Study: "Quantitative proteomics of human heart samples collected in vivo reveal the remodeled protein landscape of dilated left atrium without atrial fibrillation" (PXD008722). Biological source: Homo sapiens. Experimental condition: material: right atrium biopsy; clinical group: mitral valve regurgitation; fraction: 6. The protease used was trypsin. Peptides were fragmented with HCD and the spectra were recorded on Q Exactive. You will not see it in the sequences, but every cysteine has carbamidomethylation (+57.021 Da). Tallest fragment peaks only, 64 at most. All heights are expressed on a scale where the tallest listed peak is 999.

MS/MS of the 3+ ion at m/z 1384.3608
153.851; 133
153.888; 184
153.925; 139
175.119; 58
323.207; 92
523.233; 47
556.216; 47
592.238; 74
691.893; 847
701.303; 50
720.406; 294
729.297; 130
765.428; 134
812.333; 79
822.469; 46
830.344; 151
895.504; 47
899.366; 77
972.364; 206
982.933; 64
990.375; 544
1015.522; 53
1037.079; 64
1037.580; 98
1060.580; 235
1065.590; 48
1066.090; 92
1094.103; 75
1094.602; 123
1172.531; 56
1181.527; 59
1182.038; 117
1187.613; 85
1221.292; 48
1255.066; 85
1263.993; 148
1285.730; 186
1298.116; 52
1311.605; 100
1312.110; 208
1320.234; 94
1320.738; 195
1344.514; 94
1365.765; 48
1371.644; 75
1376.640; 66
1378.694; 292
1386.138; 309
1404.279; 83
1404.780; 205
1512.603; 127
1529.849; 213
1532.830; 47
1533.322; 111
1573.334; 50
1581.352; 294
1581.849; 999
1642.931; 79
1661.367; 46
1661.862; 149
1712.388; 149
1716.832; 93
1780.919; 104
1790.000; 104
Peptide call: SCDKTHTCPPCPAPELLGGPSVFLFPPKPKDTLMISR
Certainty: 0.99
Competing matches: none
Modifications: only the fixed ones
Precursor mass error: +2.3 ppm
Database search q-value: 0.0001
Precursor neutral mass: 4150.061 Da
Order not shown by the fragments: S1-T5, P10-C11, P12-A13, P14-L17, P20-V22, P27-K28, P29-D31, T32-S36
Fragment ions:
y1	175.119
internal PPK	323.207
internal PPCPA	523.233
b5	592.238
y12++	691.893
a6	701.303
y6	720.406
b6	729.297
y13++	765.428
b7-H2O	812.333
b7	830.344
y15++	895.504
b8-H2O	972.364
b17++	982.933
b8	990.375
y18++	1037.079
y18++ isotope	1037.580
y9	1060.580
y19++	1065.590
y19++ isotope	1066.090
y20++	1094.103
y20++ isotope	1094.602
b22-H2O++	1172.531
b22++	1181.527
b22++ isotope	1182.038
b23++	1255.066
y11	1285.730
b24++	1311.605
b24++ isotope	1312.110
y24++	1320.234
y24++ isotope	1320.738
b11	1344.514
y12-NH3	1365.765
b25-NH3++	1376.640
y26++	1404.279
y26++ isotope	1404.780
b13	1512.603
y13	1529.849
y28++	1532.830
y28++ isotope	1533.322
y29++	1581.352
y29++ isotope	1581.849
y14	1642.931
y30++	1661.367
y30++ isotope	1661.862
y15	1790.000